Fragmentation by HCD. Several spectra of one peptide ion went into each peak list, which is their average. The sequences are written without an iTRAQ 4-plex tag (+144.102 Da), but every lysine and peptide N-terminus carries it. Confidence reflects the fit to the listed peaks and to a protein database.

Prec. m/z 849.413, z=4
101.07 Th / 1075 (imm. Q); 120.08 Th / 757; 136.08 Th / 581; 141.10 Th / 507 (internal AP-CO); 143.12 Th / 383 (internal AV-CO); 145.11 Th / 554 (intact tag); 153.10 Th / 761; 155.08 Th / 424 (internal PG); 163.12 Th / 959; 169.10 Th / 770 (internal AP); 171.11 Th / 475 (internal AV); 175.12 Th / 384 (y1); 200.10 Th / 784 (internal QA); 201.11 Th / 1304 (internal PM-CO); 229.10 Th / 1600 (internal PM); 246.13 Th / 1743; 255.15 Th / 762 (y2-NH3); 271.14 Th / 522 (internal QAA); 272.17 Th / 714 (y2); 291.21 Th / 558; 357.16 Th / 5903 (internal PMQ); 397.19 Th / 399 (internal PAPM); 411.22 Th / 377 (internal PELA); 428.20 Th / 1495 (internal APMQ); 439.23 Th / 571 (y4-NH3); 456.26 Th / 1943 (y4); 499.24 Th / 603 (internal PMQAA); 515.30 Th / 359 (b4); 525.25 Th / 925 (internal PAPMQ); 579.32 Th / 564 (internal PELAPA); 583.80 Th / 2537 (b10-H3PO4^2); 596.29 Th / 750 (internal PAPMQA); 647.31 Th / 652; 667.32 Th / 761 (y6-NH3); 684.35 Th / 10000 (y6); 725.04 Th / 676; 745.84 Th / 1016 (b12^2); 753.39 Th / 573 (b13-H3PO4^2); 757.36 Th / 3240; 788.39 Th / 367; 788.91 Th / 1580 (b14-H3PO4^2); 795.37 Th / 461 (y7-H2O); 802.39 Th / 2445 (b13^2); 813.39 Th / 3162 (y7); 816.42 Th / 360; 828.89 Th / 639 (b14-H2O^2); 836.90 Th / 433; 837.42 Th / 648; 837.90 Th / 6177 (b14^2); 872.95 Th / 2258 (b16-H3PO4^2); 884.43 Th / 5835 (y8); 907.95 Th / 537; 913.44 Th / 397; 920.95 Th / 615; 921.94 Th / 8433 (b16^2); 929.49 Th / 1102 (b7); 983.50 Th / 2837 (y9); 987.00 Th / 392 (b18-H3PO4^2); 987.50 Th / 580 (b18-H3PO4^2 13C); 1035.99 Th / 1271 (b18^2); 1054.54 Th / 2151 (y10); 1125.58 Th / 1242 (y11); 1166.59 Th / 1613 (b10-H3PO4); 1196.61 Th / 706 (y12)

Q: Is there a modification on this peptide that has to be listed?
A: Yes, the following: phosphorylation on T10.

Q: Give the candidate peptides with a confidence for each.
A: LGAEEERPGT[Phospho]PELAPAPMQAAAVAEPMPSPR
ID confidence: very strong, 99%

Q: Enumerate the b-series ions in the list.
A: b4, b7, b12, b13, b14, b16 and b18.

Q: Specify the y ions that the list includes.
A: y1, y2, y4, y6, y7, y8, y9, y10, y11 and y12.

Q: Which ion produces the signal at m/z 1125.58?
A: At m/z 1125.58: y11, corresponding to the last 11 residues (AAVAEPMPSPR), charge 1+.